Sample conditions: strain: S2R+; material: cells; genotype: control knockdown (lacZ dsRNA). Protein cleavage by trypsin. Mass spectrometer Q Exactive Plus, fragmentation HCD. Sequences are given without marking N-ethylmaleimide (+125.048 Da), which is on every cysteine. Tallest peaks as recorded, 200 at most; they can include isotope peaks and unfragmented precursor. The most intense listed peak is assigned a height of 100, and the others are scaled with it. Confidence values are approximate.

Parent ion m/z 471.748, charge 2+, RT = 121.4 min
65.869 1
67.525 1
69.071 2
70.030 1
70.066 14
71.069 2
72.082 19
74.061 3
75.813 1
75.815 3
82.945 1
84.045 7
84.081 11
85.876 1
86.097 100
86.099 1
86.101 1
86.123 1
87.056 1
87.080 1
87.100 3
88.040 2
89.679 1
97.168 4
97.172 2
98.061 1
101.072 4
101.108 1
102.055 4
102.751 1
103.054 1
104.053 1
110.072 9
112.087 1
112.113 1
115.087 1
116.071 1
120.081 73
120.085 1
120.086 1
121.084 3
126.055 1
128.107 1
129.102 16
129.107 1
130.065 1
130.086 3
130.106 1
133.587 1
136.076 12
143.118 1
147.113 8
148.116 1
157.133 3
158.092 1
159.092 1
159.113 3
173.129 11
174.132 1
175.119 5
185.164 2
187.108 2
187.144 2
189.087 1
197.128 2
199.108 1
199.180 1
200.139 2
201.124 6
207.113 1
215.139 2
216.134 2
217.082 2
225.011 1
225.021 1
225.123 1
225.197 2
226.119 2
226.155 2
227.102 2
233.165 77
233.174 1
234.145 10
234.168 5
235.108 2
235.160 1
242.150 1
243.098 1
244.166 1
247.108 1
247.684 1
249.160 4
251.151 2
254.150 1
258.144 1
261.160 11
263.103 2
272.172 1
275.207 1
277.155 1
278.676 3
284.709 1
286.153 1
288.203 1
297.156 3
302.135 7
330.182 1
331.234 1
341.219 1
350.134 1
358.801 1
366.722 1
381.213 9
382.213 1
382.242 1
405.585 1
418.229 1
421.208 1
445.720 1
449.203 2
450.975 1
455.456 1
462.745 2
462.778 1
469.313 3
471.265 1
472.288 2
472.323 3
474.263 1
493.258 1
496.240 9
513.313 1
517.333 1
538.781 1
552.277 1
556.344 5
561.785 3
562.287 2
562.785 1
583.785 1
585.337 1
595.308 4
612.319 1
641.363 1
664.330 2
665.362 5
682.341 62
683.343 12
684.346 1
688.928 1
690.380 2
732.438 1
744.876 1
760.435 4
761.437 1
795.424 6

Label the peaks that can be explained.
72.082 -> imm V; 84.081 -> imm K-NH3; 86.097 -> imm L/I; 88.040 -> imm D; 101.108 -> imm K; 120.081 -> imm F; 121.084 -> imm F isotope; 129.102 -> y1-H2O; 130.086 -> y1-NH3; 147.113 -> y1; 148.116 -> y1 isotope; 159.113 -> int SV-CO; 173.129 -> int IS-CO; 174.132 -> int IS-CO isotope; 187.108 -> int SV; 201.124 -> int IS; 207.113 -> int FS-CO; 216.134 -> y2-H2O; 233.165 -> a2; 234.145 -> y2; 234.168 -> a2 isotope; 235.108 -> int FS; 261.160 -> b2; 263.103 -> int DF; 302.135 -> int SVD; 330.182 -> b3-H2O; 350.134 -> int DFS; 381.213 -> y3; 382.213 -> y3 isotope; 449.203 -> int SVDF; 462.745 -> precursor-H2O++; 496.240 -> y4; 595.308 -> y5; 664.330 -> y6-H2O; 682.341 -> y6; 683.343 -> y6 isotope; 684.346 -> y6 2nd isotope; 795.424 -> y7

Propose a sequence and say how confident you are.
FISVDFSK
Reliability: very strong

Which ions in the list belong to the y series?
y1, y2, y3, y4, y5, y6 and y7.

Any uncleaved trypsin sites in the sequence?
No site was missed.

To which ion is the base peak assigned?
m/z 86.097 is identified as imm L/I, representing the immonium ion of leucine or isoleucine.